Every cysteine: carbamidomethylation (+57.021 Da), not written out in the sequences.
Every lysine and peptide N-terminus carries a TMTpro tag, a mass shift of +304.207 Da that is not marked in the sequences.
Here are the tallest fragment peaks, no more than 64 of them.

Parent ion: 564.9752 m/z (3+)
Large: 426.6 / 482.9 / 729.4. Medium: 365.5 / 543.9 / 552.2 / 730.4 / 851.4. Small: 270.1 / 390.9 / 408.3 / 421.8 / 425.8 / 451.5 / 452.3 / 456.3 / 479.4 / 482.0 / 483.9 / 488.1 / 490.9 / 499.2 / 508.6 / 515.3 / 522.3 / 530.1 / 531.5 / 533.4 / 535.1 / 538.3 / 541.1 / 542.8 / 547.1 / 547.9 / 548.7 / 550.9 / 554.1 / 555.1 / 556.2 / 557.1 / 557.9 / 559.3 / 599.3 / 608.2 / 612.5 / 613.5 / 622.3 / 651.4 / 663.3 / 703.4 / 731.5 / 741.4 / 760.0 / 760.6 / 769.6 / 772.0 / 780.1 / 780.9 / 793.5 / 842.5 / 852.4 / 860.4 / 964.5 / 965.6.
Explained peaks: 729.4 [y6]; 365.5 [y6 2+]; 842.5 [y7 +L]; 421.8 [y7 2+]; 651.4 [b3 +NTM]; 851.4 [b5 +EA]; 426.6 [b5 2+]; 964.5 [b6 +L]; 482.9 [b6 2+]; 703.4 [b10 2+]; 760.0 [b11 2+ +L]; 559.3 [prec-H2O 3+]; 730.4 [y6 isotope]; 852.4 [b5 isotope]; 965.6 [b6 isotope]
Best hit: NTMEALPACLLR
Estimated probability: 90%
Could also be: none
Calculated mass: 1691.9023 Da
Precursor mass error: +0.8 ppm
Intensity explained: 68%
Backbone bonds with an ion: 5 of 11
From protein: Thymidine kinase, cytosolic (TK1, P04183)
Species: Homo sapiens

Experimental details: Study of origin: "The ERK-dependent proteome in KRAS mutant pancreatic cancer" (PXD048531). Sample species: Homo sapiens. Conditions of this sample: material: cultured cells; health: pancreatic ductal adenocarcinoma (KRAS mutant); extract: total peptides (global proteome); multiplexed conditions: SCH772984 1 uM vs vehicle (DMSO), 1 h and 24 h; fraction: 8. Proteins were subjected to digestion with trypsin. How were the spectra acquired? On Orbitrap Fusion Lumos, using CID. Low-resolution MS/MS; allow 0.5 m/z on fragment masses.